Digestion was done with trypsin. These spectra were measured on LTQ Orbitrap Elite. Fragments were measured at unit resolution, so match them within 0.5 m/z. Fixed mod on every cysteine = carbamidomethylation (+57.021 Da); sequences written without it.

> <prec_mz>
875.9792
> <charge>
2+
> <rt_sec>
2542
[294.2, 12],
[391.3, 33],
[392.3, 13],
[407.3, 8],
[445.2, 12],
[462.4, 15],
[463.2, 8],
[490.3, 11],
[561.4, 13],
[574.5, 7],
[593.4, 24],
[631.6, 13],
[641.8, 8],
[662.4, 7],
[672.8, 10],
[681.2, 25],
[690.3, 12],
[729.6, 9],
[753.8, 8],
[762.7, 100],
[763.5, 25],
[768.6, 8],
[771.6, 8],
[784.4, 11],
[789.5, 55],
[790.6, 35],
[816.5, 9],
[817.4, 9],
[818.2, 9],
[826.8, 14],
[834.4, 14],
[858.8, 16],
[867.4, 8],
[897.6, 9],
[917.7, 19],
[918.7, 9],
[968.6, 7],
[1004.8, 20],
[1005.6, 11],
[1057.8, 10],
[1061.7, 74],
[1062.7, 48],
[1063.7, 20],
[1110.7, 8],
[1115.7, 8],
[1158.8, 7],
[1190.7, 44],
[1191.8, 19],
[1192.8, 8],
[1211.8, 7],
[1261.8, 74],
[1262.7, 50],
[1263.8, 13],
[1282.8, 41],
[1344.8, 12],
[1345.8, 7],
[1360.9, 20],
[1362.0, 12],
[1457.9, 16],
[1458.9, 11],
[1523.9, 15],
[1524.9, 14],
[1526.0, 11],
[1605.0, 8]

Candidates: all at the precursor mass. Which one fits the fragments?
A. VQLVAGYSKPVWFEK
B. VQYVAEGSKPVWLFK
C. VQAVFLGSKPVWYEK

Option: B; peptide: VQYVAEGSKPVWLFK. Number of matched b and y ions: 5 for A, 26 for B and 4 for C.

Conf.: 99%
Assignments:
y2 294.2
b3 391.3
y3 407.3
a4 462.4
b4 490.3
b5 561.4
y4 593.4
y11++ 631.6
a6 662.4
y12++ 681.2
b6 690.3
y13++ 762.7
y6-H2O 771.6
y6 789.5
y6 isotope 790.6
b8-H2O 816.5
y14++ 826.8
b8 834.4
y7 917.7
y7 isotope 918.7
y8 1004.8
y8 isotope 1005.6
y9 1061.7
y9 isotope 1062.7
b11 1158.8
y10 1190.7
y10 isotope 1191.8
y11 1261.8
y11 isotope 1262.7
b12 1344.8
b12 isotope 1345.8
y12 1360.9
y12 isotope 1362.0
b13 1457.9
b13 isotope 1458.9
y13 1523.9
y13 isotope 1524.9
b14 1605.0